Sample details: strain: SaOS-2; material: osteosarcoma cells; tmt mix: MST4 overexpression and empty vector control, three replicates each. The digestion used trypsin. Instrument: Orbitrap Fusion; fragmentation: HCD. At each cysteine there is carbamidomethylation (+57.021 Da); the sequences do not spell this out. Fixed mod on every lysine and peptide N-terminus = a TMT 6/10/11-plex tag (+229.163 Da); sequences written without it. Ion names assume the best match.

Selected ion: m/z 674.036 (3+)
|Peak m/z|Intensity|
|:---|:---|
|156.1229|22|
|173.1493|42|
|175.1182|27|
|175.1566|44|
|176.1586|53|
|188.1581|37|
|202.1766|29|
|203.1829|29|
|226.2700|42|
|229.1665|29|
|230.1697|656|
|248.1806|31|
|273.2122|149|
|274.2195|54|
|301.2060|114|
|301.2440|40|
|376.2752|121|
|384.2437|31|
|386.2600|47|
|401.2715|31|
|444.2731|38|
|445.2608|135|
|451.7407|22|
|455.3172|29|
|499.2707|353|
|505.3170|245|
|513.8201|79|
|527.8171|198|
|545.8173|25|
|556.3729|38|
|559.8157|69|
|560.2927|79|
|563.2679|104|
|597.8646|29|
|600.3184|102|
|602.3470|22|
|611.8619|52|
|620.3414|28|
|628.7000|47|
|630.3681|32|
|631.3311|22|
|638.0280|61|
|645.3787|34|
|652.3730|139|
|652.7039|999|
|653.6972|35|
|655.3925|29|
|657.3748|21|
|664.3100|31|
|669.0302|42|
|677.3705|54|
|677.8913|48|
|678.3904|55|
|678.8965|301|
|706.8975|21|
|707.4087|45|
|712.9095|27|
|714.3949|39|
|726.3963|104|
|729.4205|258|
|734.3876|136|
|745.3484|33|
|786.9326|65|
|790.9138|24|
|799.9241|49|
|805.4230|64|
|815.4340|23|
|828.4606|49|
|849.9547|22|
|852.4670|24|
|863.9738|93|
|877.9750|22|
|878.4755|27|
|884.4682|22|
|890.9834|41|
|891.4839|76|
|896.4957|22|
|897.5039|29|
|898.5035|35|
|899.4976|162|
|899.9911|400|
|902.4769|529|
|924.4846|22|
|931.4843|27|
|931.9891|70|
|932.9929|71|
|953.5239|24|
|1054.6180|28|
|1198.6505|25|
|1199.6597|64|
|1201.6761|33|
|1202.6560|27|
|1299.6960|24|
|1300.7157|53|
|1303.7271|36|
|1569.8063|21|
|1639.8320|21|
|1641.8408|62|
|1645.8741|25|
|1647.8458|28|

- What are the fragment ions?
  m/z 376.2752: y(1) +K
m/z 505.3170: y(2) +E
m/z 620.3414: y(3) +D
m/z 677.3705: y(4) +G
m/z 734.3876: y(5) +G
m/z 805.4230: y(6) +A
m/z 902.4769: y(7) +P
m/z 451.7407: y(7)²⁺
m/z 630.3681: y(8)²⁺ +K
m/z 678.8965: y(9)²⁺ +P
m/z 729.4205: y(10)²⁺ +T
m/z 786.9326: y(11)²⁺ +D
m/z 301.2060: b(1) +A
m/z 563.2679: b(3) +M(ox)D
m/z 664.3100: b(4) +T
m/z 559.8157: b(6)²⁺ +PK
m/z 884.4682: y(7)-H2O
m/z 384.2437: b(2)-CH4SO
m/z 499.2707: b(3)-CH4SO
m/z 600.3184: b(4)-CH4SO
m/z 1198.6505: b(7)-NH3
m/z 273.2122: a(1)
m/z 652.7039: precursor-CH4SO³⁺
m/z 230.1697: cleaved tag

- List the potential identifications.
  AM(ox)DTPKPAGGDEK [99%]

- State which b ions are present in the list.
  b1, b3, b4 and b6.